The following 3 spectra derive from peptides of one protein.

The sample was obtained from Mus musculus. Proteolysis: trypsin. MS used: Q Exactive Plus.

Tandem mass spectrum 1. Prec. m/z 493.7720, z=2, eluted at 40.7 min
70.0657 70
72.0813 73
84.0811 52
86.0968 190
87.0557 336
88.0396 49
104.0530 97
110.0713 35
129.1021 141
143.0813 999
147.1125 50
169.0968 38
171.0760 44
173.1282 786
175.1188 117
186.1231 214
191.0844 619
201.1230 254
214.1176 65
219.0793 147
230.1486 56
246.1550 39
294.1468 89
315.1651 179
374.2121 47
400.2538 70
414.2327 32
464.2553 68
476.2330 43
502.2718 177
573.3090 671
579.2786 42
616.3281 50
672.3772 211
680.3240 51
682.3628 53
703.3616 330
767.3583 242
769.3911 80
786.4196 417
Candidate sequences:
1. SLNVAQQAR: very high
Peak assignments:
a2: 173.1282
y5: 573.3090
y7: 786.4196
imm(N): 87.0557
b2: 201.1230
internal-NV-CO: 186.1231
y6: 672.3772
imm(L/I): 86.0968
b3: 315.1651
y4: 502.2718
y1: 175.1188
y7-NH3: 769.3911
imm(V): 72.0813
internal-NV: 214.1176
y3: 374.2121
y2: 246.1550
b4: 414.2327
Probable second peptide in the scan: SMSTDGLM(+15.99)K/2 at m/z 493.22, with y1 147.1125, b2 219.0793, y2 294.1468, y4 464.2553, y5 579.2786, y6 680.3240, y7 767.3583

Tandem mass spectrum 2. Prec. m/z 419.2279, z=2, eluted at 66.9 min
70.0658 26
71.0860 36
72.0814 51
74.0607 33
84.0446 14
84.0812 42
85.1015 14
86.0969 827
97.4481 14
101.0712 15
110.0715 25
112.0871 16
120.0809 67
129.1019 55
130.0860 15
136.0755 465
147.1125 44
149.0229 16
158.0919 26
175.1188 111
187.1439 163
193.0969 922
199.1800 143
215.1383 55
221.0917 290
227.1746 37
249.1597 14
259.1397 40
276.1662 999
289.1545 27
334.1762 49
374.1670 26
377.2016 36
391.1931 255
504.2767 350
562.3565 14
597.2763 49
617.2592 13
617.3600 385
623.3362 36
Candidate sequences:
1. GYLIDTR: very high
Peak assignments:
y2: 276.1662
a2: 193.0969
imm(L/I): 86.0969
imm(Y): 136.0755
y5: 617.3600
y4: 504.2767
b2: 221.0917
y3: 391.1931
internal-LI-CO: 199.1800
y1: 175.1188
b3: 334.1762
y2-NH3: 259.1397
internal-LI: 227.1746
imm(T): 74.0607
y3-NH3: 374.1670
y1-NH3: 158.0919
imm(R-NH3): 112.0871

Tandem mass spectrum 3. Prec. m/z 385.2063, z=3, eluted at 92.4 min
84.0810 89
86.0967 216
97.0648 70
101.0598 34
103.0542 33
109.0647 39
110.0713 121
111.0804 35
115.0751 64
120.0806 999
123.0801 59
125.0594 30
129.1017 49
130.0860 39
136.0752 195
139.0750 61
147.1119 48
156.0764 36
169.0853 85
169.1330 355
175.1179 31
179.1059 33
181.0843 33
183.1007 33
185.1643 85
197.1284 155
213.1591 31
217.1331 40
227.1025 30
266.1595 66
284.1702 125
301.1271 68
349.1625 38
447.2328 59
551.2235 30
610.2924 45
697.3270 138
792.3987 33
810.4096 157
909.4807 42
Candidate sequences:
1. FPVLSYYHK: very high
Peak assignments:
imm(F): 120.0806
internal-PV-CO: 169.1330
imm(L/I): 86.0967
imm(Y): 136.0752
y6: 810.4096
internal-PV: 197.1284
y5: 697.3270
y2: 284.1702
imm(H): 110.0713
imm(K-NH3): 84.0810
internal-VL-CO: 185.1643
internal-YH: 301.1271
y2-H2O: 266.1595
y3: 447.2328
y1-H2O: 129.1017
y1: 147.1119
y4: 610.2924
y7: 909.4807
a2: 217.1331
y1-NH3: 130.0860
y6-H2O: 792.3987
internal-VL: 213.1591
internal-SYYH: 551.2235

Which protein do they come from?
Myotubularin-related protein 9 (Mtmr9, Q9Z2D0).

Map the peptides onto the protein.
FPVLSYYHK (185-193), GYLIDTR (231-237), SLNVAQQAR (238-246).

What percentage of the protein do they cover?
5%, that is 25 of 545 residues.